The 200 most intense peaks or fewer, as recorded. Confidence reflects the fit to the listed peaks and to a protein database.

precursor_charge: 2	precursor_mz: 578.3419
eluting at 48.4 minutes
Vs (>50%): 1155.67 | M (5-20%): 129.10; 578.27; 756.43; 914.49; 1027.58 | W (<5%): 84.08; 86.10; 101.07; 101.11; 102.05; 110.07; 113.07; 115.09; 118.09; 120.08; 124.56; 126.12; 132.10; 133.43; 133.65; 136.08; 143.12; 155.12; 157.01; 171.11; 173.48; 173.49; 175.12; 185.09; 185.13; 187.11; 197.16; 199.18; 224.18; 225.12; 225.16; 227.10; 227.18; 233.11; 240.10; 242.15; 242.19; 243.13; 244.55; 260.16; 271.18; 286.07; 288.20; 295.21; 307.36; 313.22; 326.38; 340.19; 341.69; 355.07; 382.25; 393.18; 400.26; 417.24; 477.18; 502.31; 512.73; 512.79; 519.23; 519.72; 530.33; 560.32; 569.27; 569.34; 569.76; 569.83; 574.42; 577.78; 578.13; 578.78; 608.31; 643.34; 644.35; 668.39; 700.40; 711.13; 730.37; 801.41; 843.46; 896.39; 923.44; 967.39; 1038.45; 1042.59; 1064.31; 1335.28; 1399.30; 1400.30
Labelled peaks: immonium L/I (86.10); a1 (101.11); immonium E (102.05); y1 (132.10); b2-H2O (224.18); b2-NH3 (225.16); b2 (242.19); y2-NH3 (271.18); y2 (288.20); b3-H2O (295.21); b3 (313.22); internal PEL (340.19); b4-H2O (382.25); b4 (400.26); y3 (417.24); b9 2+ (512.79); y4 (530.33); parent-H2O 2+ (569.34); parent-NH3 2+ (569.83); y6 (756.43); y7 (843.46); y8 (914.49); y9 (1027.58); parent (1155.67)
Sequence: KLASPELERL
Probability correct: 90%
Modified residues: none
Monoisotopic mass: 1154.6659 Da
Mass error: +2.9 ppm
Explained intensity: 71%
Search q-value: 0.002
Observed mass: 1154.669 Da

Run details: Species: Homo sapiens. The spectra come from peptides that were not subjected to protease digestion. The experiment used Orbitrap Fusion as its mass spectrometer.